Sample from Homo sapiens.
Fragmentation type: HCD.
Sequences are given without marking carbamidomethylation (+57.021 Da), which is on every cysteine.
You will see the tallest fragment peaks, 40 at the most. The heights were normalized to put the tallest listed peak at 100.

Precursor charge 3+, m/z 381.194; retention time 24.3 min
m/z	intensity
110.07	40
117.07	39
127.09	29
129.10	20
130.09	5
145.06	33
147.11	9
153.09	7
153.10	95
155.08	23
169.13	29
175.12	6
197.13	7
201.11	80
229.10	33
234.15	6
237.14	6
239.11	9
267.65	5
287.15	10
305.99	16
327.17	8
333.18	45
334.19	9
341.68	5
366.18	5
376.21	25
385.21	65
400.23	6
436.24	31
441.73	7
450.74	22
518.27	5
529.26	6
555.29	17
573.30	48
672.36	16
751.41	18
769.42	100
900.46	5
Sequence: SGPMPVHTTSK
Estimated confidence: 0.99
Formula: C48H80N14O16S
Monoisotopic mass: 1140.5597 Da
Bond coverage: 8 of 10
Neutral mass: 1140.560 Da
Peaks accounted for: immonium H (110.07), a2 (117.07), int GP-CO (127.09), y1-H2O (129.10), y1-NH3 (130.09), b2 (145.06), y1 (147.11), int GP (155.08), int PV-CO (169.13), int PV (197.13), int PM-CO (201.11), int PM (229.10), y2 (234.15), int VH (237.14), int HT (239.11), y5++ (287.15), y9+++ (333.18), int PVH (334.19), y7-H2O++ (376.21), y7++ (385.21), y4 (436.24), y8-H2O++ (441.73), y8++ (450.74), y5-H2O (555.29), y5 (573.30), y6 (672.36), y7-H2O (751.41), y7 (769.42), y8 (900.46)